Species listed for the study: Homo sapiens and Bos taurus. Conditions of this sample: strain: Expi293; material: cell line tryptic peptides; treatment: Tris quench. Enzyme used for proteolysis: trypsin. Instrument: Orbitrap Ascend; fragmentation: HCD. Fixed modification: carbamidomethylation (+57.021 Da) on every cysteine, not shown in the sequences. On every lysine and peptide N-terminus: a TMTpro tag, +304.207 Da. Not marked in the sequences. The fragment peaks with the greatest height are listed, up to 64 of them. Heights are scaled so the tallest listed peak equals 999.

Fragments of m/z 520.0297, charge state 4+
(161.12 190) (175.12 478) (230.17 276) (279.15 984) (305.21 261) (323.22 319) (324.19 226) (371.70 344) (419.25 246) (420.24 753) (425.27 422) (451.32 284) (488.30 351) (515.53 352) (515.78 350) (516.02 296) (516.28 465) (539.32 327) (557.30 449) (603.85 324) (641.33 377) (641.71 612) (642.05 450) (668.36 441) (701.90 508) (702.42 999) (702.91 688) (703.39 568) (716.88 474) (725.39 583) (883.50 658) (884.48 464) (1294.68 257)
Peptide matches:
1. DHANEELDELKR (prob. 99%)
Modifications: only the fixed ones
Calculated mass: 2076.1097 Da
Cleavages seen: 7 of 11
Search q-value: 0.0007
Protein's organism: Homo sapiens
Matched peaks: y1 = 175.12, b2(2+) = 279.15, b4(2+) = 371.70, b1 = 420.24, y4(2+) = 425.27, p-18(4+) = 515.53, p-17(4+) = 515.78, b2 = 557.30, y7(2+) = 603.85, y8(2+) = 668.36, y9-17(2+) = 716.88, y9(2+) = 725.39